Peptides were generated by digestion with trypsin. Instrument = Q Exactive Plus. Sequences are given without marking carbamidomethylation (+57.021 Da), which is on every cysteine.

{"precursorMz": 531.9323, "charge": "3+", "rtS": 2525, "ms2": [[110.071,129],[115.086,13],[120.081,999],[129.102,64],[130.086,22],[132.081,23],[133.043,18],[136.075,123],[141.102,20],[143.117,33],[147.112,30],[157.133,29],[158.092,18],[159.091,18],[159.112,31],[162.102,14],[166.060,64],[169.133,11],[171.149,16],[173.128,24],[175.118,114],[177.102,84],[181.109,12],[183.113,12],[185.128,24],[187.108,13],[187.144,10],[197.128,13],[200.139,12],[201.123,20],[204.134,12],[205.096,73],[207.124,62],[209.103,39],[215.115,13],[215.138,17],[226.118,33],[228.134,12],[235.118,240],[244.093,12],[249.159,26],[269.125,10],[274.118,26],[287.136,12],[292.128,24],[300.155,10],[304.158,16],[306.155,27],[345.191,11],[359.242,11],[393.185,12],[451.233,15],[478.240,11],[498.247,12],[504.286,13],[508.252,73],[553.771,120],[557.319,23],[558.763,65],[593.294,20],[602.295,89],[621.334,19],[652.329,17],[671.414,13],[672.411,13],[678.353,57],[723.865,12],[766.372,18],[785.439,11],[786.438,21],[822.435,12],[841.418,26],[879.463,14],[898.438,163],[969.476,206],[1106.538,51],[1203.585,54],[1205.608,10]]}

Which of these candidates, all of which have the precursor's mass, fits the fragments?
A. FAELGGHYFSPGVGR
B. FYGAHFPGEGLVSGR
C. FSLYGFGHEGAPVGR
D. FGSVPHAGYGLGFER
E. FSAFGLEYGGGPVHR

It is D, FGSVPHAGYGLGFER. b and y ions matched to peaks: 2 for A, 2 for B, 3 for C, 16 for D and 2 for E.

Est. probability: 99%
Peak assignments: 175.118 y1, 304.158 y2, 451.233 y3, 226.118 y3++, 508.252 y4, 621.334 y5, 678.353 y6, 841.418 y7, 898.438 y8, 969.476 y9, 1106.538 y10, 553.771 y10++, 1203.585 y11, 602.295 y11++, 205.096 b2, 292.128 b3, 158.092 y1-NH3, 287.136 y2-NH3, 593.294 y11-H2O++, 274.118 b3-H2O, 177.102 a2, 159.112 int. SV-CO, 169.133 int. VP-CO, 181.109 int. HA-CO, 187.108 int. SV, 197.128 int. VP, 207.124 int. PH-CO, 209.103 int. HA, 228.134 int. GLG, 235.118 int. PH, 306.155 int. PHA, 110.071 immonium H, 120.081 immonium F, 136.075 immonium Y